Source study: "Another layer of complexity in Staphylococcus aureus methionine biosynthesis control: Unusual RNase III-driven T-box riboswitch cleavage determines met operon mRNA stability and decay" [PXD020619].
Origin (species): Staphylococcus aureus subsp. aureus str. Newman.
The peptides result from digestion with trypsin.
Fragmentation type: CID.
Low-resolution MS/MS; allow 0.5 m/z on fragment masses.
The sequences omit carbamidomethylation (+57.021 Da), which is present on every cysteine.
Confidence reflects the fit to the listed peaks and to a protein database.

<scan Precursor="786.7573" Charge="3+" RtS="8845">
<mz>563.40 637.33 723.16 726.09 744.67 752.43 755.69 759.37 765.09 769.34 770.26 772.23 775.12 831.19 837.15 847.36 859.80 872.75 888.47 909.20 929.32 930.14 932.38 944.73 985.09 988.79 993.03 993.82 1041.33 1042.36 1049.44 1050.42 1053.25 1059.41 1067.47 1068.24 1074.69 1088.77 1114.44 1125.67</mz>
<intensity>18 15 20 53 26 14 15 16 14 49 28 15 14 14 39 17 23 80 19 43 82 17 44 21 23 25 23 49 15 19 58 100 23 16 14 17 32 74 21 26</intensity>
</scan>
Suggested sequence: MELQLAIDLLNK[Label:13C(6)15N(2)]EDAAELANK[Label:13C(6)15N(2)] [80%]
Measured neutral mass: 2357.250 Da
Ions assigned: 723.16 (y13^2+), 837.15 (y15^2+), 872.75 (y16^2+), 929.32 (y17^2+), 993.03 (y18^2+), 1049.44 (y19^2+), 1114.44 (y20^2+), 944.73 (b17-H2O^2+)